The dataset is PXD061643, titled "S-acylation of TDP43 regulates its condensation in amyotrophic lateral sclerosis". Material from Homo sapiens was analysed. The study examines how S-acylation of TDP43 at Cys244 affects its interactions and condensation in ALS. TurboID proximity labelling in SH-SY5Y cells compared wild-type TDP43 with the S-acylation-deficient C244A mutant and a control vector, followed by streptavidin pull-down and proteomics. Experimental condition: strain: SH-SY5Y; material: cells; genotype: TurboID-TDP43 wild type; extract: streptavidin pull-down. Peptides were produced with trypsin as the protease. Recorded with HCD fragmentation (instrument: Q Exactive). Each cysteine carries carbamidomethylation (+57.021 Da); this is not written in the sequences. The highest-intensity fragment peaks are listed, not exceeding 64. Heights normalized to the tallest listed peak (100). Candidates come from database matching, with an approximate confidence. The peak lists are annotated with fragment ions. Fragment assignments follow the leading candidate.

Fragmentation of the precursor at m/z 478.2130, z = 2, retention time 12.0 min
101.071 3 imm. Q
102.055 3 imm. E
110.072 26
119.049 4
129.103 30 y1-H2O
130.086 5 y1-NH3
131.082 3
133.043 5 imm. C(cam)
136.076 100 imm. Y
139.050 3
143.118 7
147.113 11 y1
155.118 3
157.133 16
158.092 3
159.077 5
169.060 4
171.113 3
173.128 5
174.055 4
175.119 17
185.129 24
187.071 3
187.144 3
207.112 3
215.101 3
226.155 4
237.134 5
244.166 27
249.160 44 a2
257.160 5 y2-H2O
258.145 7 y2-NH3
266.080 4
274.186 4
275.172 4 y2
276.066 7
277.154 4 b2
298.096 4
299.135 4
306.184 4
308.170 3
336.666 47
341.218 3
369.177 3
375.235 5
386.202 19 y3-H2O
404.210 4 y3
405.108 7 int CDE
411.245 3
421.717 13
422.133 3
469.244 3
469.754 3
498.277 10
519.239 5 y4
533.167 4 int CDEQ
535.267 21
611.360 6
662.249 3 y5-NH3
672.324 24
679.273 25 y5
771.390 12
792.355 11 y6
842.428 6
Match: YLCDEQK
Probability: 99%
Not ruled out: none in contention
Modifications: only the fixed ones; Elemental formula: C40H62N10O15S; Calculated mass: 954.4117 Da; Explained intensity: 45%; Source protein: Eukaryotic translation initiation factor 4 gamma 1 (EIF4G1, Q04637); Residues: 1514-1520; Species: Homo sapiens; Residues whose order the peaks leave open: none